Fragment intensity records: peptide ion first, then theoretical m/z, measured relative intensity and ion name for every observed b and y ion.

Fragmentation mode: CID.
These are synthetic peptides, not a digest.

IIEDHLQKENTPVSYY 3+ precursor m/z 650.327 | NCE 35
(182.081,3) [y1]
(227.175,19) [b2]
(345.145,76) [y2]
(356.218,3) [b3]
(361.198,1) [b6²⁺]
(425.227,5) [b7²⁺]
(432.177,41) [y3]
(471.245,2) [b4]
(489.274,5) [b8²⁺]
(531.245,8) [y4]
(550.767,14) [y9²⁺]
(553.796,3) [b9²⁺]
(608.304,6) [b5]
(610.817,22) [b10²⁺]
(614.796,3) [y10²⁺]
(628.298,57) [y5]
(661.341,49) [b11²⁺]
(671.338,3) [y11²⁺]
(709.867,7) [b12²⁺]
(721.388,8) [b6]
(729.345,9) [y6]
(739.867,5) [y12²⁺]
(759.402,303) [b13²⁺]
(797.381,16) [y13²⁺]
(802.918,358) [b14²⁺]
(843.388,4) [y7]
(849.446,51) [b7]
(861.902,307) [y14²⁺]
(884.449,1000) [b15²⁺]
(918.444,35) [y15²⁺]
(972.431,4) [y8]
(977.541,2) [b8]
(1100.526,3) [y9]
(1106.584,1) [b9]
(1220.627,1) [b10]
(1228.584,1) [y10]
(1321.675,2) [b11]
(1341.668,1) [y11]

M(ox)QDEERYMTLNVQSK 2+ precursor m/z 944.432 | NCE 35
(276.101,52) [b2]
(362.203,508) [y3]
(391.128,34) [b3]
(395.227,502) [y7²⁺]
(461.272,404) [y4]
(520.171,117) [b4]
(542.279,120) [y9²⁺]
(550.213,90) [b8²⁺]
(575.315,1000) [y5]
(620.329,266) [y10²⁺]
(649.213,127) [b5]
(657.279,185) [b10²⁺]
(684.851,219) [y11²⁺]
(688.399,721) [y6]
(714.300,442) [b11²⁺]
(749.372,184) [y12²⁺]
(763.834,227) [b12²⁺]
(789.446,995) [y7]
(805.315,121) [b6]
(806.885,65) [y13²⁺]
(871.380,184) [b14²⁺]
(920.487,242) [y8]
(1083.550,47) [y9]
(1099.418,625) [b8]
(1200.466,338) [b9]
(1239.651,22) [y10]
(1313.550,835) [b10]
(1427.593,634) [b11]
(1497.737,35) [y12]
(1526.661,623) [b12]
(1654.720,242) [b13]
(1741.752,139) [b14]

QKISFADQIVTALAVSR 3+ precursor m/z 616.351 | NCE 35
(175.119,39) [y1]
(181.113,7) [y3²⁺]
(257.161,48) [b2]
(262.151,220) [y2]
(273.174,11) [y5²⁺]
(359.216,111) [y7²⁺]
(361.219,530) [y3]
(370.245,64) [b3]
(408.751,156) [y8²⁺]
(432.257,819) [y4]
(457.277,72) [b4]
(459.738,165) [b8²⁺]
(465.293,18) [y9²⁺]
(516.280,547) [b9²⁺]
(529.322,62) [y10²⁺]
(545.341,683) [y5]
(565.814,526) [b10²⁺]
(604.345,995) [b5]
(651.856,388) [b12²⁺]
(675.382,38) [b6]
(708.398,529) [b13²⁺]
(717.425,979) [y7]
(739.404,68) [y14²⁺]
(743.917,728) [b14²⁺]
(790.409,79) [b7]
(793.451,383) [b15²⁺]
(795.946,291) [y15²⁺]
(816.494,1000) [y8]
(836.967,164) [b16²⁺]
(918.468,174) [b8]
(929.578,61) [y9]
(1031.552,136) [b9]
(1057.636,15) [y10]
(1130.620,47) [b10]
(1231.668,8) [b11]
(1243.700,8) [y12]
(1302.705,3) [b12]

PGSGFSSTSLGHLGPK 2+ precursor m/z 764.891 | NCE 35
(242.114,58) [b3]
(244.166,106) [y2]
(299.135,53) [b4]
(301.187,281) [y3]
(414.271,277) [y4]
(446.203,212) [b5]
(455.261,165) [y9²⁺]
(533.235,192) [b6]
(542.293,123) [y11²⁺]
(551.330,182) [y5]
(558.259,171) [b12²⁺]
(608.352,464) [y6]
(614.801,38) [b13²⁺]
(620.267,165) [b7]
(643.312,147) [b14²⁺]
(644.338,217) [y13²⁺]
(687.854,377) [y14²⁺]
(691.839,270) [b15²⁺]
(716.365,525) [y15²⁺]
(721.315,767) [b8]
(721.436,767) [y7]
(808.347,450) [b9]
(808.468,450) [y8]
(909.515,429) [y9]
(921.431,91) [b10]
(978.453,610) [b11]
(996.547,640) [y10]
(1083.579,1000) [y11]
(1115.512,280) [b12]
(1228.596,441) [b13]
(1230.648,196) [y12]
(1285.617,238) [b14]
(1287.669,155) [y13]
(1374.701,43) [y14]
(1382.670,296) [b15]
(1431.723,31) [y15]

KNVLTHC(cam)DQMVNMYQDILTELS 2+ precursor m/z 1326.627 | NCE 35
(449.224,5) [y4]
(455.298,12) [b4]
(556.345,16) [b5]
(562.308,9) [y5]
(663.818,7) [b11²⁺]
(675.392,22) [y6]
(693.404,41) [b6]
(786.360,18) [b13²⁺]
(790.419,12) [y7]
(853.435,31) [b7]
(867.892,21) [b14²⁺]
(918.478,20) [y8]
(931.921,44) [b15²⁺]
(968.462,145) [b8]
(989.434,121) [b16²⁺]
(1045.976,205) [b17²⁺]
(1048.958,8) [y17²⁺]
(1081.541,32) [y9]
(1096.520,96) [b9]
(1099.482,24) [y18²⁺]
(1102.518,353) [b18²⁺]
(1153.042,133) [b19²⁺]
(1156.024,7) [y19²⁺]
(1205.558,14) [y20²⁺]
(1212.582,12) [y10]
(1217.564,305) [b20²⁺]
(1227.561,121) [b10]
(1262.579,45) [y21²⁺]
(1274.106,1000) [b21²⁺]
(1326.625,22) [y11]
(1326.629,22) [b11]

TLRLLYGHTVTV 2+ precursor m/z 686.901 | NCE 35
(215.139,3) [b2]
(219.134,46) [y2]
(318.202,9) [y3]
(371.240,52) [b3]
(409.250,2) [b7²⁺]
(419.250,16) [y4]
(445.243,3) [y8²⁺]
(477.780,267) [b8²⁺]
(484.324,35) [b4]
(528.303,1000) [b9²⁺]
(577.838,967) [b10²⁺]
(579.835,56) [y10²⁺]
(597.408,294) [b5]
(613.330,118) [y6]
(628.362,993) [b11²⁺]
(636.377,20) [y11²⁺]
(760.472,269) [b6]
(776.394,103) [y7]
(817.493,126) [b7]
(889.478,16) [y8]
(954.552,247) [b8]
(1002.562,37) [y9]
(1055.600,84) [b9]
(1154.668,51) [b10]
(1158.663,12) [y10]
(1271.747,1) [y11]

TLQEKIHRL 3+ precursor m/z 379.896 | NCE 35
(132.102,7) [y1]
(213.135,12) [y3²⁺]
(215.139,238) [b2]
(269.677,25) [y4²⁺]
(288.203,16) [y2]
(300.671,6) [b5²⁺]
(333.724,53) [y5²⁺]
(343.198,29) [b3]
(357.213,12) [b6²⁺]
(398.245,100) [y6²⁺]
(425.262,71) [y3]
(462.275,1000) [y7²⁺]
(472.240,11) [b4]
(503.793,13) [b8²⁺]
(518.817,247) [y8²⁺]
(538.346,28) [y4]
(600.335,9) [b5]
(666.441,12) [y5]
(713.419,2) [b6]
(795.484,2) [y6]